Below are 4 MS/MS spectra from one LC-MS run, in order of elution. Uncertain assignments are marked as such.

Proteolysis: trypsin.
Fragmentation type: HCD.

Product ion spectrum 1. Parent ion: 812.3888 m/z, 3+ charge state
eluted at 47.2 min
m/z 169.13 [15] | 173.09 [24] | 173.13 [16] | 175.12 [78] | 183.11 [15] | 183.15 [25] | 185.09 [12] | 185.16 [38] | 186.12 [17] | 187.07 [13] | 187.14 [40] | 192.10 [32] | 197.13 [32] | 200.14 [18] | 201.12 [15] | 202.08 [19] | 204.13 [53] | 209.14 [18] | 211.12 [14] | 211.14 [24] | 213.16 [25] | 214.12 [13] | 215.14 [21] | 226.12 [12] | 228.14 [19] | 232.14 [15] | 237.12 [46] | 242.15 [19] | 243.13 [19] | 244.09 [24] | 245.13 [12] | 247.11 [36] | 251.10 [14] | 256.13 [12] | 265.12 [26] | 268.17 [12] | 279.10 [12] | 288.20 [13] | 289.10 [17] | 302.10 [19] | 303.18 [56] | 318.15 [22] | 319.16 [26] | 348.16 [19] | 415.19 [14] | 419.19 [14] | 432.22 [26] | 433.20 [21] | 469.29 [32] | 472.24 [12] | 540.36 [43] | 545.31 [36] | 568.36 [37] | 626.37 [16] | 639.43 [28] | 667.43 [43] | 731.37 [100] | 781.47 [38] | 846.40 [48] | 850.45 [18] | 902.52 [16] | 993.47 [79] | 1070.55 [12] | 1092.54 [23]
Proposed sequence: ATYTLNSDGTVHVLNETWNN[Deamidated]GK
Confidence: 50%
Other contenders: none of these (prob. 50%)
Marked peaks: y2 204.13; y3 319.16; y4 433.20; b2 173.09; y2-H2O 186.12; y4-H2O 415.19; b3-H2O 318.15; b4-H2O 419.19; b18-NH3++ 993.47

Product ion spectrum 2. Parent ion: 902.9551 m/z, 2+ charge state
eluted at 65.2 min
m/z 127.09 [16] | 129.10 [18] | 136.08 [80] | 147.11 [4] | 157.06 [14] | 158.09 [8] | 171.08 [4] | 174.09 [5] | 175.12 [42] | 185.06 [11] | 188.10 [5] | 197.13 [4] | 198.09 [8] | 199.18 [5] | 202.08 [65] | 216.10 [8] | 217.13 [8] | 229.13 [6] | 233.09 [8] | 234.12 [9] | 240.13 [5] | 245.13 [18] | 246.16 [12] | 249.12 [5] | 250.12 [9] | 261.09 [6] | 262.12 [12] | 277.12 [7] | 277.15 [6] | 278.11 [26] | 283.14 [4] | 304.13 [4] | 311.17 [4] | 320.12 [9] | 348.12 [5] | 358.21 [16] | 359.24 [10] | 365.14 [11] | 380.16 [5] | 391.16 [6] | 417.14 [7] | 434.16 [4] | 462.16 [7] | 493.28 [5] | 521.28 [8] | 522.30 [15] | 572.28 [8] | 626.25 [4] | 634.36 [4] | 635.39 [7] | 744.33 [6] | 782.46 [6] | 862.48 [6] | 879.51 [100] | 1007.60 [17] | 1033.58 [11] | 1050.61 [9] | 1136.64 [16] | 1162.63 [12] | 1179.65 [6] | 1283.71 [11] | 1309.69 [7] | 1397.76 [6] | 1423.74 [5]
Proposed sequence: SNYNFEK[Carbamyl]PFLYLAR
Confidence: 85%
Other contenders: none of these (prob. 15%)
Theoretical neutral mass: 1803.8944 Da
Matched intensity: 73%
Residues the ladder does not order: S1-N2, N4-F5
Marked peaks: y1 175.12; y2 246.16; y3 359.24; y4 522.30; y5 635.39; y6 782.46; y7 879.51; y8 1050.61; y9 1179.65; b2 202.08; b3 365.14; b5 626.25; y1-NH3 158.09; y2-NH3 229.13; y7-NH3 862.48; y8-NH3 1033.58; y9-NH3 1162.63; y10-NH3 1309.69; y11-NH3 1423.74; b2-NH3 185.06; b3-NH3 348.12; b4-NH3 462.16; a2 174.09; int PF-CO 217.13; int NF-CO 234.12; int PF 245.13; int FE-CO 249.12; int NY-CO 250.12; int NF 262.12; int FE 277.12; int LY 277.15; int NY 278.11; int PFL 358.21; int NFE 391.16; int PFLY 521.28; int PFLYL 634.36; imm Y 136.08

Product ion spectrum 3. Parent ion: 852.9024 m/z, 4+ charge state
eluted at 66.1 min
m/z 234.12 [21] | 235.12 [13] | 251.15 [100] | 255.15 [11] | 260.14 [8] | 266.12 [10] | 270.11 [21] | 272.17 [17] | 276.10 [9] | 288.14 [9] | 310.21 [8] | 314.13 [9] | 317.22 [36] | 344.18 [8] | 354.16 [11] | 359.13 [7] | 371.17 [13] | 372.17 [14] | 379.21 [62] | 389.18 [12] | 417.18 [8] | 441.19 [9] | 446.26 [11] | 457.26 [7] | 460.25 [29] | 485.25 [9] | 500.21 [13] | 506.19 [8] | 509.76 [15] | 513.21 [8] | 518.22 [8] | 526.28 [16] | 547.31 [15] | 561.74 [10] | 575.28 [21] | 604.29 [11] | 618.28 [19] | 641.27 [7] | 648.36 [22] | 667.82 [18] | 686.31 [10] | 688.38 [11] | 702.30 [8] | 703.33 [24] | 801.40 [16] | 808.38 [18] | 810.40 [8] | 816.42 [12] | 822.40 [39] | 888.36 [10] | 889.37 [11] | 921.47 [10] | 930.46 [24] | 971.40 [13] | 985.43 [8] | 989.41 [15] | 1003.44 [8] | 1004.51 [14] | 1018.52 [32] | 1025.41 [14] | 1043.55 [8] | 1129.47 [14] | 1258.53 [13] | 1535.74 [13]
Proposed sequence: LHQFC[Carbamidomethyl]SDTWTILFSHPGDFTPVC[Propionamide]TTELGK
Confidence: 90%
Other contenders: none found
Theoretical neutral mass: 3407.5955 Da
Matched intensity: 57%
Residues the ladder does not order: L1-H2, S6-D7, W9-H15, P16-T20, L27-K29
Marked peaks: y3 317.22; y4 446.26; y5 547.31; y6 648.36; y7 822.40; y8 921.47; y9 1018.52; y9++ 509.76; y14 1535.74; b2 251.15; b3 379.21; b4 526.28; b5 686.31; b7 888.36; b8 989.41; b8-H2O 971.40; b10-H2O 1258.53; int HP 235.12; int TW-CO 260.14; int HQ 266.12; int PGD 270.11; int C[Propionamide]T 276.10; int TW 288.14; int FSH-H2O 354.16; int PVC[Propionamide] 371.17; int FSH 372.17; int TWT 389.18; int PGDF 417.18; int LFSH 485.25; int C[Propionamide]TTE 506.19; int PGDFT 518.22

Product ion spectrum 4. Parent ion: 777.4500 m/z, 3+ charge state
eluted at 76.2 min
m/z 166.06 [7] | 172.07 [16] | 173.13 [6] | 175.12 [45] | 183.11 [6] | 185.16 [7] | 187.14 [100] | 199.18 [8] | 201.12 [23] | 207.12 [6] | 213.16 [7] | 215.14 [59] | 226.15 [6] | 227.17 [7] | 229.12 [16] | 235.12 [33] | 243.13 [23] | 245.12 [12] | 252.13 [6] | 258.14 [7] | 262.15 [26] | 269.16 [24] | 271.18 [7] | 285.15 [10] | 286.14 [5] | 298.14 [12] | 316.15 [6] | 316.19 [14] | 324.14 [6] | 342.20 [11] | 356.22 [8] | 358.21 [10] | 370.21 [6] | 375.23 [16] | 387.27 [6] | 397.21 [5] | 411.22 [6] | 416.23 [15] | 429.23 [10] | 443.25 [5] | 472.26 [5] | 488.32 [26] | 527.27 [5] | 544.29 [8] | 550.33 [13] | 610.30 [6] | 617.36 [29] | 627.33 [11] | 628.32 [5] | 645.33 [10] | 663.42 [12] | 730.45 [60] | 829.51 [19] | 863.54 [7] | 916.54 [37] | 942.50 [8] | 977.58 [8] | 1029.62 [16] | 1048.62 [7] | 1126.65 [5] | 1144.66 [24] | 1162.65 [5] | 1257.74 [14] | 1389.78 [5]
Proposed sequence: no reliable match